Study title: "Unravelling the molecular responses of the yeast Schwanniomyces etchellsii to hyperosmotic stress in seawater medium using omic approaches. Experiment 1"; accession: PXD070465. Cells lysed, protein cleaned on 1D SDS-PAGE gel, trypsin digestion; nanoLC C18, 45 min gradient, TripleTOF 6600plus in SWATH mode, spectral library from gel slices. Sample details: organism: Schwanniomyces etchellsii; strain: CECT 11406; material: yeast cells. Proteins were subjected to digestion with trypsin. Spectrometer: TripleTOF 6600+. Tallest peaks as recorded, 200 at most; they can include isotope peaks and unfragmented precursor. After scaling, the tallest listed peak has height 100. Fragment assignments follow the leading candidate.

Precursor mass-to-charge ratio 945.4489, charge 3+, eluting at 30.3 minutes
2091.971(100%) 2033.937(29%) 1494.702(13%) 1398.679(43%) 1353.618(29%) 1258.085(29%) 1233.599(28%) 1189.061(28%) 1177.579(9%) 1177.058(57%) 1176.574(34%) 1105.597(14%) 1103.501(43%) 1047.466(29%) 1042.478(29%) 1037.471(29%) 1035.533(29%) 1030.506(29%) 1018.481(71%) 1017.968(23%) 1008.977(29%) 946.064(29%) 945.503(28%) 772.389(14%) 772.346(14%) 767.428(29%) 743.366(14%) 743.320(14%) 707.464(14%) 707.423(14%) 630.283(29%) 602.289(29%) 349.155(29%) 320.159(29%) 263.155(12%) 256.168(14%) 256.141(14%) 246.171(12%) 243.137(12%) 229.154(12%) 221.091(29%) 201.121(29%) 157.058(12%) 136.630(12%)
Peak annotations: 2091.971 [y19+] | 1176.574 [y21++] | 221.091 [b2+] | 320.159 [b3+] | 630.283 [b5+] | 1008.977 [y18-H2O++] | 1037.471 [y19-H2O++] | 1042.478 [y8+] | 1258.085 [y22++] | 1353.618 [y11+] | 1017.968 [y18++] | 743.366 [b6+]
Match: GYVYFIGPGAEVDLHSSEPEFTTYR
Estimated probability: 90%
Mods: none
Molecular formula: C131H184N30O41
Monoisotopic mass: 2833.3235 Da
Error: +0.5 ppm
Share of listed intensity explained: 34%
Residues the ladder does not order: G1-Y2, P8-L14, H15-S17, E18-R25